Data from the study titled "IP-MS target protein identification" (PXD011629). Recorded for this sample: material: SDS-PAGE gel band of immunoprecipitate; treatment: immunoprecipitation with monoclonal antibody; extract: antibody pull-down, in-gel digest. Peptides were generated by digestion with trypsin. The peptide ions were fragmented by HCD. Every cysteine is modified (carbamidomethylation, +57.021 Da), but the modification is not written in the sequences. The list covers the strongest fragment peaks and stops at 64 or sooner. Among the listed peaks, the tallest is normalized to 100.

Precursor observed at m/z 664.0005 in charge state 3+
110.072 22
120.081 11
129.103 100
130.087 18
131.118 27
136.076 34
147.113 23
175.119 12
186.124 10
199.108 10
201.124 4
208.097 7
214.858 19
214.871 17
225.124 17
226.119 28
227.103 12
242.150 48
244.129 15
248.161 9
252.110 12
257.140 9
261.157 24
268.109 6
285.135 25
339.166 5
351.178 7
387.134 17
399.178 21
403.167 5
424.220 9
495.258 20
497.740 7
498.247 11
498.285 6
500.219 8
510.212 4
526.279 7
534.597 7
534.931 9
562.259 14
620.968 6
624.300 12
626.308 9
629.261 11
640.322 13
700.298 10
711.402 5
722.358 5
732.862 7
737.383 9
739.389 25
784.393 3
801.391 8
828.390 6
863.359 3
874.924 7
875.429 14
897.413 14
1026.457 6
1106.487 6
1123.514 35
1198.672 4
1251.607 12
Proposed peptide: LQFHNVKPECLEAYNK, 98%
Mods: only the fixed ones; Formula: C89H136N24O26S; Theoretical neutral mass: 1988.9778 Da; Explained intensity: 80%; Residues the ladder does not order: L1-Q2
Interpreted peaks:
ion	m/z
y1+	147.113
y2+	261.157
y3+	424.220
y4+	495.258
y5+	624.300
y6+	737.383
y7+	897.413
y8+	1026.457
y9+	1123.514
y9++	562.259
y10+	1251.607
y10++	626.308
y12++	732.862
y13++	801.391
y13+++	534.597
y14++	874.924
b2+	242.150
b4+	526.279
b5+	640.322
b6+	739.389
y1-H2O+	129.103
y1-NH3+	130.087
y2-NH3+	244.129
y9-NH3+	1106.487
b2-NH3+	225.124
b6-NH3+	722.358
a4+	498.285
internal PE-CO	199.108
internal PE	227.103
internal HN	252.110
internal FH-CO	257.140
internal FH	285.135
internal HNV	351.178
internal PEC	387.134
internal FHN	399.178
internal ECL	403.167
internal FHNV	498.247
internal PECL	500.219
internal PECLE	629.261
internal PECLEA	700.298
immonium H	110.072
immonium F	120.081
immonium Y	136.076
y13+++ iso1	534.931
y14++ iso1	875.429